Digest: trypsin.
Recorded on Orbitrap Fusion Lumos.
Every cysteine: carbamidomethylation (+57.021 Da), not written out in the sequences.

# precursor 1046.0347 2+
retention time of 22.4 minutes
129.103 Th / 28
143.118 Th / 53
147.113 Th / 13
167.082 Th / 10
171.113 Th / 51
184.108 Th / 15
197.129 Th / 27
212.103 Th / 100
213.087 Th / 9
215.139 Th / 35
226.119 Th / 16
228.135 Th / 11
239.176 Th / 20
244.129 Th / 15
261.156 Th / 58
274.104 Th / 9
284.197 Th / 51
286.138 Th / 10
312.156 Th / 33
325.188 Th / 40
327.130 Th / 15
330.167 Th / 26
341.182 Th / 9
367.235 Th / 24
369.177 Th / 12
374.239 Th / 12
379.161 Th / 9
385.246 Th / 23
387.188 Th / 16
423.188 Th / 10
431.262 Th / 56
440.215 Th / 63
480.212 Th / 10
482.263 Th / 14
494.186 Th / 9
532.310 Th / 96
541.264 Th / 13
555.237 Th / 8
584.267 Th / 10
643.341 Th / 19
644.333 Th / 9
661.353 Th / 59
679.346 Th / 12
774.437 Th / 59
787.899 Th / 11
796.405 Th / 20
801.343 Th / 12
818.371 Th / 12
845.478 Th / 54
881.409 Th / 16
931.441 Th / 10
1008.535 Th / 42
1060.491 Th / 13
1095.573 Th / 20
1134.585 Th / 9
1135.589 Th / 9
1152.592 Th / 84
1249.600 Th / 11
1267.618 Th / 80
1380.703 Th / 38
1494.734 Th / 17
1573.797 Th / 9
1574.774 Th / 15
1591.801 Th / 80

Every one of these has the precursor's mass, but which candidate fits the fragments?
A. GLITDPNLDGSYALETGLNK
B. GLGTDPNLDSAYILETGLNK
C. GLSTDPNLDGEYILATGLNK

Answer: A (GLITDPNLDGSYALETGLNK). A count of matched b and y ions gives 19 for A, 10 for B and 6 for C.

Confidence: confident, 99%
Peak identities: y1-H2O at 129.103 | a2 at 143.118 | y1 at 147.113 | b2 at 171.113 | int(PN-CO) at 184.108 | int(IT-H2O) at 197.129 | int(PN) at 212.103 | int(DP) at 213.087 | int(IT) at 215.139 | int(NL) at 228.135 | y2-NH3 at 244.129 | y2 at 261.156 | b3 at 284.197 | int(LDG) at 286.138 | int(ITD-H2O) at 312.156 | int(PNL) at 325.188 | int(DPN) at 327.130 | int(ITD) at 330.167 | b4-H2O at 367.235 | y3 at 374.239 | int(GSYA) at 379.161 | b4 at 385.246 | y4 at 431.262 | int(DPNL) at 440.215 | b5-H2O at 482.263 | y5 at 532.310 | int(PNLDGS) at 584.267 | y6-H2O at 643.341 | y6 at 661.353 | y7 at 774.437 | y15(2+) at 796.405 | y8 at 845.478 | y9 at 1008.535 | y10 at 1095.573 | y11-H2O at 1134.585 | y11-H2O+i at 1135.589 | y11 at 1152.592 | y12-H2O at 1249.600 | y12 at 1267.618 | y13 at 1380.703 | y14 at 1494.734 | y15-H2O at 1573.797 | y15-NH3 at 1574.774 | y15 at 1591.801